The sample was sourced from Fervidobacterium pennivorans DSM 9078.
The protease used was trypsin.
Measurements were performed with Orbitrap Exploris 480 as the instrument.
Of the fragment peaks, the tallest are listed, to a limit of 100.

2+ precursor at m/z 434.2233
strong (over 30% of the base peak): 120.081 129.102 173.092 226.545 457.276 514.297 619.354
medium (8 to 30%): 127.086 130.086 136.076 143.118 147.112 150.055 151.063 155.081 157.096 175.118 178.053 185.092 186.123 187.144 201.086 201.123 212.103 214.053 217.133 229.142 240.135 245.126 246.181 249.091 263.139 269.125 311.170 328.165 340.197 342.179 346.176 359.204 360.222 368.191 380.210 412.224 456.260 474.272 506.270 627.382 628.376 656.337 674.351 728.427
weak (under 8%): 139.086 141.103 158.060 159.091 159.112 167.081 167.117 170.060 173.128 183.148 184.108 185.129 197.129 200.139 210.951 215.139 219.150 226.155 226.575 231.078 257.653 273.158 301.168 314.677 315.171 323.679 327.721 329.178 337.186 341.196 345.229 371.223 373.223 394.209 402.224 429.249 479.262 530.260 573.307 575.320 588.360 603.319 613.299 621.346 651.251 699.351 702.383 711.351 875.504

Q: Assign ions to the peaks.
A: 120.081 is imm(F); 175.118 is y1; 185.092 is b2-CH4SO; 231.078 is b2-H2O; 245.126 is y2-NH3; 249.091 is b2; 341.196 is y3-H2O; 342.179 is y3-NH3; 359.204 is y3; 402.224 is precursor-CH4SO²⁺; 506.270 is y4; 619.354 is y5

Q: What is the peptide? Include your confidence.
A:
1. TM[+15.9949]LFPSR | 95%

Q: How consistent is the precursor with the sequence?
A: The deviation from the calculated m/z of 434.2233 is 0.0 ppm.

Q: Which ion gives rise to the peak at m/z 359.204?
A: The ion y3 accounts for m/z 359.204: the last 3 residues (PSR), charge 1+.